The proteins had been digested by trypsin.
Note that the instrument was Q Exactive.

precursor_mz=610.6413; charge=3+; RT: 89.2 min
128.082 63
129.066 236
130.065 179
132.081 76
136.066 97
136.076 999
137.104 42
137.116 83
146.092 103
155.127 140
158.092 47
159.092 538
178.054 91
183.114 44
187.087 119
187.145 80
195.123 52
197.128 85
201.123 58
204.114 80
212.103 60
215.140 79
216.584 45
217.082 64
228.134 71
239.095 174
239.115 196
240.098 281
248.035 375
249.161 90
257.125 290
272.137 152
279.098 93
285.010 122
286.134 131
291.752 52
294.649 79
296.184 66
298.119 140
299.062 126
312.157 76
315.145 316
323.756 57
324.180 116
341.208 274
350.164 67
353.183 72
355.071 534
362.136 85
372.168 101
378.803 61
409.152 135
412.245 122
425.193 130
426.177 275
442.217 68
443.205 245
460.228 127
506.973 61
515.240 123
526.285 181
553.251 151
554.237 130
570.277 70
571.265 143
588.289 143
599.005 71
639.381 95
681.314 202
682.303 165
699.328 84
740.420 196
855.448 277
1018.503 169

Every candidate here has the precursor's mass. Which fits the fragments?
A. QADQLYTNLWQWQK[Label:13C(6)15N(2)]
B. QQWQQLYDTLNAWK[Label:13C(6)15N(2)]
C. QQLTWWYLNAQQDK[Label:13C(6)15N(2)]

QQWQQLYDTLNAWK[Label:13C(6)15N(2)] (B). Looking at matched b and y ions, we get 1 for A, 12 for B and 2 for C.

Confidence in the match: secure, 99%
Marked peaks:
136.076  imm(Y)
137.116  y1-H2O
155.127  y1
159.092  imm(W)
187.145  TL-CO internal
197.128  TL-H2O internal
215.140  TL internal
217.082  DT internal
228.134  LN internal
239.115  b2-H2O
240.098  b2-NH3
257.125  b2
279.098  YD internal
315.145  QW internal
324.180  y2-NH3
341.208  y2
372.168  NAW internal
412.245  y3
425.193  b3-H2O
426.177  b3-NH3
443.205  b3
526.285  y4
553.251  b4-H2O
554.237  b4-NH3
571.265  b4
639.381  y5
681.314  b5-H2O
682.303  b5-NH3
699.328  b5
740.420  y6
855.448  y7
1018.503  y8